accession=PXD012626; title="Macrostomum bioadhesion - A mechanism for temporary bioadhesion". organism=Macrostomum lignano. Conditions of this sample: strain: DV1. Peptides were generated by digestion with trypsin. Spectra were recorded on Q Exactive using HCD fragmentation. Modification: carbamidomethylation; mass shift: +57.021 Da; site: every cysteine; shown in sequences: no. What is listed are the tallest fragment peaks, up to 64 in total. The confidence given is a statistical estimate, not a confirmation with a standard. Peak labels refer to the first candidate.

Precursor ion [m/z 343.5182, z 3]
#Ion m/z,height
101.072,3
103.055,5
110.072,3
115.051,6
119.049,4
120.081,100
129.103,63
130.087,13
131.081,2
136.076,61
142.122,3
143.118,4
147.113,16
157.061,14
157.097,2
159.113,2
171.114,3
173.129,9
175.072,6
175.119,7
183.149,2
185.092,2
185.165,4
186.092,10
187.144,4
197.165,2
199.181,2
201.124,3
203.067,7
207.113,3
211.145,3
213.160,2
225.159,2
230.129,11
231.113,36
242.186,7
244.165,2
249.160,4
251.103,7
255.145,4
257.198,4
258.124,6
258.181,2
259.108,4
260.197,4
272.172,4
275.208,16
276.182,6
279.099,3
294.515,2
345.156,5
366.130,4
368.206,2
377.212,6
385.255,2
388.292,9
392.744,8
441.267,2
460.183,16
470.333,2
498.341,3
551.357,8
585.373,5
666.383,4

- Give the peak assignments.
  y1+ +K at 147.113, y2+ +K at 275.208, y3+ +L at 388.292, y4+ +Y at 551.357, y4++ at 276.182, y5+ +D at 666.383, y6++ +S at 377.212, y1-H2O+ at 129.103, y1-NH3+ at 130.087, y2-H2O+ at 257.198, y2-NH3+ at 258.181, y6-H2O++ at 368.206, b2-H2O+ at 258.124, b2-NH3+ at 259.108, b3-H2O+ at 345.156, b4-H2O+ at 460.183, a1+ at 101.072, int SD-CO at 175.072, int SD at 203.067, int LK at 242.186, int DY-CO at 251.103, int DY at 279.099, int SDY at 366.130, imm F at 120.081, imm Y at 136.076

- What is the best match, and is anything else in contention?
  QFSDYLKK (prob. 99%)

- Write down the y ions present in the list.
  y1, y2, y3, y4, y5 and y6.

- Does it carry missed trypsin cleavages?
  Cleavage was missed after K7, for a total of 1.